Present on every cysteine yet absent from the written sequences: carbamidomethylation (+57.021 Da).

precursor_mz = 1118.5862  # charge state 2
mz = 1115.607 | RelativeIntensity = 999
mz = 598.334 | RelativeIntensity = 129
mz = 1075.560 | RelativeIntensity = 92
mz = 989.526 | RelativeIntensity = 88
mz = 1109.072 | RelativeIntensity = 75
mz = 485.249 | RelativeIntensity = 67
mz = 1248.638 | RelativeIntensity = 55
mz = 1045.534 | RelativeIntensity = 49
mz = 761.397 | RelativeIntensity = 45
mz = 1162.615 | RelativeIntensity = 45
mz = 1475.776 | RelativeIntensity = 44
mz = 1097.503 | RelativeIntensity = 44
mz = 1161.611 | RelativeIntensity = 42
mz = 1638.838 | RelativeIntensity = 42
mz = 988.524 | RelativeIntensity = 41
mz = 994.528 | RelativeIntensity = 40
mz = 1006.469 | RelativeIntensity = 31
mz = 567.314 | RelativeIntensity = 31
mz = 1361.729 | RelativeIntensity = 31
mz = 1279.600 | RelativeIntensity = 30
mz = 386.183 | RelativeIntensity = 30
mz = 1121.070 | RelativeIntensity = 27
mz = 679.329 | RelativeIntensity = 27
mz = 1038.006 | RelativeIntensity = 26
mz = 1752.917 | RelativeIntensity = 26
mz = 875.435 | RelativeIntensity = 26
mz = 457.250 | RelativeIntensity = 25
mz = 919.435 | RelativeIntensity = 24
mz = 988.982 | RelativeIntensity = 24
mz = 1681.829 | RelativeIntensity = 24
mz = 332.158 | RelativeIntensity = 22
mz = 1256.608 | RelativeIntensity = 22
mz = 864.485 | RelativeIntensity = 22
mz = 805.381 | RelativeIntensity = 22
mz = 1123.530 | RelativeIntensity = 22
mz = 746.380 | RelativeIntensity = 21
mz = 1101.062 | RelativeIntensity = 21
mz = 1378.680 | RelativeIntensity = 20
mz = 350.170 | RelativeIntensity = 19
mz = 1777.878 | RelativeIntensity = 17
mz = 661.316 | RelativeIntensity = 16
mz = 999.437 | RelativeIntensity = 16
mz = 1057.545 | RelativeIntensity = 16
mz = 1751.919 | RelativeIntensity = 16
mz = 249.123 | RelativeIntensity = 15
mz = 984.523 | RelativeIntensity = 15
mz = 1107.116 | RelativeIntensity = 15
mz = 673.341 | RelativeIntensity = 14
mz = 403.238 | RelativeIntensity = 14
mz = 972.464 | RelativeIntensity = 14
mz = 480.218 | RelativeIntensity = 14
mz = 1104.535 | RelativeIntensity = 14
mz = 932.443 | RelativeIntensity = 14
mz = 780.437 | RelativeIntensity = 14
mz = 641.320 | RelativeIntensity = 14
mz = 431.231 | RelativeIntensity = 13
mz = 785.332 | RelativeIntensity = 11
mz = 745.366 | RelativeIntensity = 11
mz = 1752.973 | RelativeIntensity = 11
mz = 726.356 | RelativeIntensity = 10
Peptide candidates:
1. FTHVLYNLSPAELYEQAIK - 99%
Chemical formula: C105H158N24O30
Precursor error: +0.1 ppm
Intensity explained: 33%
Bond coverage: 12 of 18
Observed mass: 2235.158 Da
Residues the ladder does not order: F1-T2, P10-E12, L13-E15, Q16-A17
Marked peaks:
mz = 1115.607 | RelativeIntensity = 999 | label = none
mz = 598.334 | RelativeIntensity = 129 | label = b5
mz = 1075.560 | RelativeIntensity = 92 | label = b9
mz = 989.526 | RelativeIntensity = 88 | label = none
mz = 1109.072 | RelativeIntensity = 75 | label = none
mz = 485.249 | RelativeIntensity = 67 | label = b4
mz = 1248.638 | RelativeIntensity = 55 | label = y11
mz = 1045.534 | RelativeIntensity = 49 | label = b18^2
mz = 761.397 | RelativeIntensity = 45 | label = b6
mz = 1162.615 | RelativeIntensity = 45 | label = y10 13C
mz = 1475.776 | RelativeIntensity = 44 | label = y13
mz = 1097.503 | RelativeIntensity = 44 | label = none
mz = 1161.611 | RelativeIntensity = 42 | label = y10
mz = 1638.838 | RelativeIntensity = 42 | label = y14
mz = 988.524 | RelativeIntensity = 41 | label = b8
mz = 994.528 | RelativeIntensity = 40 | label = y17^2
mz = 1006.469 | RelativeIntensity = 31 | label = none
mz = 567.314 | RelativeIntensity = 31 | label = none
mz = 1361.729 | RelativeIntensity = 31 | label = y12
mz = 1279.600 | RelativeIntensity = 30 | label = none
mz = 386.183 | RelativeIntensity = 30 | label = b3
mz = 1121.070 | RelativeIntensity = 27 | label = none
mz = 679.329 | RelativeIntensity = 27 | label = none
mz = 1038.006 | RelativeIntensity = 26 | label = none
mz = 1752.917 | RelativeIntensity = 26 | label = y15 13C
mz = 875.435 | RelativeIntensity = 26 | label = b7
mz = 457.250 | RelativeIntensity = 25 | label = none
mz = 919.435 | RelativeIntensity = 24 | label = none
mz = 988.982 | RelativeIntensity = 24 | label = b17^2
mz = 1681.829 | RelativeIntensity = 24 | label = none
mz = 332.158 | RelativeIntensity = 22 | label = none
mz = 1256.608 | RelativeIntensity = 22 | label = none
mz = 864.485 | RelativeIntensity = 22 | label = y7
mz = 805.381 | RelativeIntensity = 22 | label = none
mz = 1123.530 | RelativeIntensity = 22 | label = none
mz = 746.380 | RelativeIntensity = 21 | label = none
mz = 1101.062 | RelativeIntensity = 21 | label = none
mz = 1378.680 | RelativeIntensity = 20 | label = none
mz = 350.170 | RelativeIntensity = 19 | label = none
mz = 1777.878 | RelativeIntensity = 17 | label = b15
mz = 661.316 | RelativeIntensity = 16 | label = none
mz = 999.437 | RelativeIntensity = 16 | label = none
mz = 1057.545 | RelativeIntensity = 16 | label = b9-H2O
mz = 1751.919 | RelativeIntensity = 16 | label = y15
mz = 249.123 | RelativeIntensity = 15 | label = b2
mz = 984.523 | RelativeIntensity = 15 | label = none
mz = 1107.116 | RelativeIntensity = 15 | label = none
mz = 673.341 | RelativeIntensity = 14 | label = none
mz = 403.238 | RelativeIntensity = 14 | label = none
mz = 972.464 | RelativeIntensity = 14 | label = none
mz = 480.218 | RelativeIntensity = 14 | label = none
mz = 1104.535 | RelativeIntensity = 14 | label = none
mz = 932.443 | RelativeIntensity = 14 | label = none
mz = 780.437 | RelativeIntensity = 14 | label = none
mz = 641.320 | RelativeIntensity = 14 | label = none
mz = 431.231 | RelativeIntensity = 13 | label = none
mz = 785.332 | RelativeIntensity = 11 | label = none
mz = 745.366 | RelativeIntensity = 11 | label = none
mz = 1752.973 | RelativeIntensity = 11 | label = none
mz = 726.356 | RelativeIntensity = 10 | label = none

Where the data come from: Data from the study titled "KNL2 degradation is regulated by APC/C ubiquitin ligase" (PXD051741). The sample was obtained from Arabidopsis thaliana. GS-tagged KNL2 was affinity-purified on IgG magnetic beads from PSB-D cell extracts, separated by SDS-PAGE, and the gel lanes were sliced and digested in-gel with trypsin. Peptides were run on a C18 nanoLC coupled to a maXis plus UHR-QTOF with DDA and CID. The proteins underwent trypsin digestion. The peptides were measured on maXis.